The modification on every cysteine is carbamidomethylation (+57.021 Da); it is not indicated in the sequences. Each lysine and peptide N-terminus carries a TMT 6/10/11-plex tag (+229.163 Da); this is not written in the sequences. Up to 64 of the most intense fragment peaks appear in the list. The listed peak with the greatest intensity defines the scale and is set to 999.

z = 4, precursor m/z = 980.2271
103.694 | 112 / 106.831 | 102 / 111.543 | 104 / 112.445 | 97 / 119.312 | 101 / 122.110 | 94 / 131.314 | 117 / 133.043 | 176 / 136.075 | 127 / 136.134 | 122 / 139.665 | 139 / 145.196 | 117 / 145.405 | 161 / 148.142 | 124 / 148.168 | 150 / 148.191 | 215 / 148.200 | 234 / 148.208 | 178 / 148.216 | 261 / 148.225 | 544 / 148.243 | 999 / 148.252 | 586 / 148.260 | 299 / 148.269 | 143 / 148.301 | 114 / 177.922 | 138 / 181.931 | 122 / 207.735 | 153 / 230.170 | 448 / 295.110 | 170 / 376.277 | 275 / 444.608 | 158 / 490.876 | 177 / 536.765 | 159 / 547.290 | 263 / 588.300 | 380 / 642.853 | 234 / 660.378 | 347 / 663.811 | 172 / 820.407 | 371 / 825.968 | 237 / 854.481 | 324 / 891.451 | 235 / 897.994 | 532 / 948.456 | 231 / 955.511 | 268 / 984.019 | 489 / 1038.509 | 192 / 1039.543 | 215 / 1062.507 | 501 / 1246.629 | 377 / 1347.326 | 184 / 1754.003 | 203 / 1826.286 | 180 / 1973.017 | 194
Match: STELCAGNLAGGTDSCQGDSGGPLVCFEKDK
Estimated confidence: fairly confident, 90%
Theoretical neutral mass: 3916.8850 Da | Precursor mass error: -1.5 ppm | Share of listed intensity explained: 41% | Species: Felis catus | Neutral mass: 3916.879 Da | Residues the ladder does not order: S1-E3, L9-A10, G11-Q17, G22-V25, C26-D30
Peak labels:
897.99 → y12++
1062.51 → b8
984.02 → y14++
230.17 → tag ion
1246.63 → b10
820.41 → b5
660.38 → b4
854.48 → y11++
376.28 → y1
955.51 → y13++
547.29 → b3
825.97 → y10++
891.45 → b6
642.85 → y6++
948.46 → b7
1039.54 → y15-NH3++
133.04 → immonium C(cam)

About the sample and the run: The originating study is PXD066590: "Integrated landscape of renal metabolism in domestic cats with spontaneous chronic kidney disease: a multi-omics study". The biological material was derived from Felis catus. The sample: material: kidney medulla. Cleaved with trypsin. Which instrument? Orbitrap Fusion Lumos.